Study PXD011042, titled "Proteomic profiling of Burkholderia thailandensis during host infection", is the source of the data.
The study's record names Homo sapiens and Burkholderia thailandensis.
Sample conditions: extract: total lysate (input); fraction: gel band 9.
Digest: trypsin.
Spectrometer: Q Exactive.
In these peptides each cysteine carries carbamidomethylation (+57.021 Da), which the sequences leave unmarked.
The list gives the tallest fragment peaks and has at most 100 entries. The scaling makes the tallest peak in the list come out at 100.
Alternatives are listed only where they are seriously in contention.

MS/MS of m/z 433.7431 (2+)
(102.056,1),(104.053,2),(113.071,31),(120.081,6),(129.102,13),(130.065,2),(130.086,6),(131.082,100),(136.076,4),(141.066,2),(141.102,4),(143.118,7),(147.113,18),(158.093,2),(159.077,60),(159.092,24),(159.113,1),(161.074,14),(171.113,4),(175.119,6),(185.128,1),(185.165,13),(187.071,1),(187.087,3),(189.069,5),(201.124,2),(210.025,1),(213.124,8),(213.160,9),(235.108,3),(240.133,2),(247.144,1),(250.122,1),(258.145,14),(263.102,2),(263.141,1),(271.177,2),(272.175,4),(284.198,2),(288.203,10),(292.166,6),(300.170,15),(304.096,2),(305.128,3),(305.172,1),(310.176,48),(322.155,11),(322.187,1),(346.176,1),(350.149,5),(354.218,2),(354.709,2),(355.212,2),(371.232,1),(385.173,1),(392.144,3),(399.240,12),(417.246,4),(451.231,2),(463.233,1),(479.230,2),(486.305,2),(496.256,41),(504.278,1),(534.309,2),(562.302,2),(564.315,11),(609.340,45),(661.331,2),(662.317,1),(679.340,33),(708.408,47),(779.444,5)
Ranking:
#1 SAVLWYK (99%)
Modified residues: none | Elemental formula: C43H63N9O10 | Calculated monoisotopic mass: 865.4698 Da | Precursor error: +2.1 ppm | Explained intensity: 74% | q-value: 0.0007 | Source protein: Phosphoribosyl transferase domain protein (C7S16_0908, A0AAW9CRZ6) | Protein positions: 129-135 | Taxon: Burkholderia thailandensis | Observed mass: 865.472 Da | Residues whose order the peaks leave open: none
Fragment matches:
- 129.10: y1-18
- 130.09: y1-17
- 131.08: a2
- 136.08: Y immonium
- 141.07: b2-18
- 143.12: internal AV-28
- 147.11: y1
- 159.08: b2
- 159.09: W immonium
- 171.11: internal AV
- 185.17: internal VL-28
- 213.16: internal VL
- 240.13: b3-18
- 258.15: b3
- 272.18: internal LW-28
- 284.20: internal AVL
- 292.17: y2-18
- 300.17: internal LW
- 305.17: y4^2
- 310.18: y2
- 322.16: internal WY-28
- 350.15: internal WY
- 354.71: y5^2
- 371.23: b4
- 399.24: internal VLW
- 463.23: internal LWY
- 479.23: y3-17
- 496.26: y3
- 562.30: internal VLWY
- 609.34: y4
- 708.41: y5
- 779.44: y6